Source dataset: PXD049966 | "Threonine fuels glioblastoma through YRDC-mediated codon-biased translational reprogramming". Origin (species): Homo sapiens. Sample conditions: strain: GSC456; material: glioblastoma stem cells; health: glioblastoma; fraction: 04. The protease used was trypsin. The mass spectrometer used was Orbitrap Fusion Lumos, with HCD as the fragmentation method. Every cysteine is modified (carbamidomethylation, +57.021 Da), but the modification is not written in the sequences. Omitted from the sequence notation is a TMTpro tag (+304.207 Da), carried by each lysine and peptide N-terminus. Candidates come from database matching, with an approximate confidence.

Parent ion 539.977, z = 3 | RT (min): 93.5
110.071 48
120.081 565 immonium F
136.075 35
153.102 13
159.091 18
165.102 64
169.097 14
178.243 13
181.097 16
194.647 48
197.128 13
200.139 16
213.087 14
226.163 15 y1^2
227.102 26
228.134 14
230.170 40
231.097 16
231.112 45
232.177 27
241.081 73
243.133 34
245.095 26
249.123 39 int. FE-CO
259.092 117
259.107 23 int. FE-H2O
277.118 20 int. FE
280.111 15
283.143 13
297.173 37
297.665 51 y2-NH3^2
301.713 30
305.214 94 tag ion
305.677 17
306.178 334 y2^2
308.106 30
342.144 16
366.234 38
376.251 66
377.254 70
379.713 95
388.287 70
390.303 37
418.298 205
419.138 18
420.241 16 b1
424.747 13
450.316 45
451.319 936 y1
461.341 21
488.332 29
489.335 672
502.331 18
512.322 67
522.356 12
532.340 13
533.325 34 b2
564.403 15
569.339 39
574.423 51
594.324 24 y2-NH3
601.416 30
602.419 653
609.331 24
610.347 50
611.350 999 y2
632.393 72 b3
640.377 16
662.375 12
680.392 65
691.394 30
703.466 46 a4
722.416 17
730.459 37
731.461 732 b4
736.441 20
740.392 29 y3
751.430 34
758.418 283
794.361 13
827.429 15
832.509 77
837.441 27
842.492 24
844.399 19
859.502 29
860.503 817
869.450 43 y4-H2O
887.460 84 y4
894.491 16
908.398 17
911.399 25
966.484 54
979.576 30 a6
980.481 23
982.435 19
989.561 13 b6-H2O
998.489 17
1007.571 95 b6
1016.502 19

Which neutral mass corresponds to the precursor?
M = (m/z − 1.00728) × 3 = 1616.909 Da.

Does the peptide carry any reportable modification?
No modifications to list.

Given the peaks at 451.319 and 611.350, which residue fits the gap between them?
The spacing comes out at 160.031. That corresponds to cysteine (C) with carbamidomethylation, residue mass 160.031.

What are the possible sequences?
DLVVFECK
Posterior probability: 0.99
Lower-ranked matches: -

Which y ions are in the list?
y1, y2, y3 and y4.

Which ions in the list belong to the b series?
b1, b2, b3, b4 and b6.

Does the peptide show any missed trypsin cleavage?
No missed sites.

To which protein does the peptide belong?
RAS guanyl-releasing protein 1 (RASGRP1, O95267), residues 585 to 592.